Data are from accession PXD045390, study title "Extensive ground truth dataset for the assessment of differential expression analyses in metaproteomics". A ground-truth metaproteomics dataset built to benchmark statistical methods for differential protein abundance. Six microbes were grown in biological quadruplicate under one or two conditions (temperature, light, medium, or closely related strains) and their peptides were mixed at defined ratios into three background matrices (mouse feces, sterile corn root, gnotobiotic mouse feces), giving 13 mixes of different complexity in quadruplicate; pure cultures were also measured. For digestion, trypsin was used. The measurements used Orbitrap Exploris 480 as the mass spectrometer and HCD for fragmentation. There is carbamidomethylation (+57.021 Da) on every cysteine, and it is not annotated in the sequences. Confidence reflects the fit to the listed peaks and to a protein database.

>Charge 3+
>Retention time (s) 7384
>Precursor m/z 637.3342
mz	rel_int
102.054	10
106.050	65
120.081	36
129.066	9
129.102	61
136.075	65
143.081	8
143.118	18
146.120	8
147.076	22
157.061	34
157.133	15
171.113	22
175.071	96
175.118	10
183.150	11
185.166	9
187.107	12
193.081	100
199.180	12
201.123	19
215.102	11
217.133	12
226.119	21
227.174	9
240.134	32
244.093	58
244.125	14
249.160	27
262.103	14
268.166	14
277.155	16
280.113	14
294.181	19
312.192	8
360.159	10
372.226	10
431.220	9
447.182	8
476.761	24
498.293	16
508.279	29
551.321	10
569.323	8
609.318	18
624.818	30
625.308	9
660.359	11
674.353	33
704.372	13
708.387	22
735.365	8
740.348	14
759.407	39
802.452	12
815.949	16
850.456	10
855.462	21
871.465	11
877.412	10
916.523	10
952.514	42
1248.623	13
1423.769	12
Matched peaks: y_1 +S at 106.050, y_2 +S at 193.081, y_3 +S at 280.113, b_2 +DK at 244.125, b_3 +K at 372.226, b_7 at 802.452, b_11 at 1248.623, b_11++ at 624.818, b_12++ +V at 674.353, b_14++ +LG at 759.407, b_15++ +L at 815.949, y_2-H2O at 175.071, y_3-H2O at 262.103, b_2-H2O at 226.119, b_5-H2O at 508.279, b_8-H2O at 871.465, b_16-H2O++ at 850.456, internal GL-CO at 143.118, internal GL at 171.113, internal DV-CO at 187.107, internal LS at 201.123, internal DV at 215.102, internal LY-CO at 249.160, internal PGL at 268.166, internal LY at 277.155, internal MLD at 360.159, imm(Y) at 136.075
Interpretation: DKKPGLYSMLDVLGLSSS
Confidence in the match: very high
Theoretical neutral mass: 1908.9867 Da | Precursor neutral mass: 1908.981 Da | Residues whose order the peaks leave open: D1-K2, P4-Y7, S8-D11, L13-G14